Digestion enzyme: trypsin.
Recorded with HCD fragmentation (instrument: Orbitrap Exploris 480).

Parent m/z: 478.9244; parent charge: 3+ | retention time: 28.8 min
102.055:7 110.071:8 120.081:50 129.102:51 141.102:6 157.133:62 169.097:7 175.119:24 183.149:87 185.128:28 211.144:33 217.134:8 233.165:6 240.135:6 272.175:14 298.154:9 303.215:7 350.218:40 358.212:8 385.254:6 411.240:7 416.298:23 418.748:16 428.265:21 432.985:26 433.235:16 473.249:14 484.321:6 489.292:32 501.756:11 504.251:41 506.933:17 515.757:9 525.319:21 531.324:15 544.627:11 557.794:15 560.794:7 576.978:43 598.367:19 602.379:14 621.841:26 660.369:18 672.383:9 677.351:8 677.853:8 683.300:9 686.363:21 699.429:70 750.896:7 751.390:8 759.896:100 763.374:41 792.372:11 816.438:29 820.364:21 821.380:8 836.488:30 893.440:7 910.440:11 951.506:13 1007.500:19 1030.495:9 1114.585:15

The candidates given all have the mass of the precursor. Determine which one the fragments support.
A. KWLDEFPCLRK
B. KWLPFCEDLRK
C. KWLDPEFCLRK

Pick B, KWLPFCEDLRK.

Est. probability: 85%
Not ruled out: KWLPFCEDIRK (15%)
Assignments, assuming the first: 303.215 -> y_2; 416.298 -> y_3; 531.324 -> y_4; 660.369 -> y_5; 763.374 -> y_6; 910.440 -> y_7; 1007.500 -> y_8; 504.251 -> y_8²⁺; 560.794 -> y_9²⁺; 428.265 -> b_3; 525.319 -> b_4; 672.383 -> b_5; 129.102 -> y_1-H2O; 298.154 -> b_2-NH3; 411.240 -> b_3-NH3; 473.249 -> precursor-NH3³⁺; 358.212 -> internal LPF; 102.055 -> imm E; 120.081 -> imm F
Probable second peptide in the scan: LAPIFEKYDHPLWKR (4+, m/z 479.02): 175.119 -> y_1; 185.128 -> b_2; 489.292 -> y_3; 602.379 -> y_4; 699.429 -> y_5; 836.488 -> y_6; 1114.585 -> y_8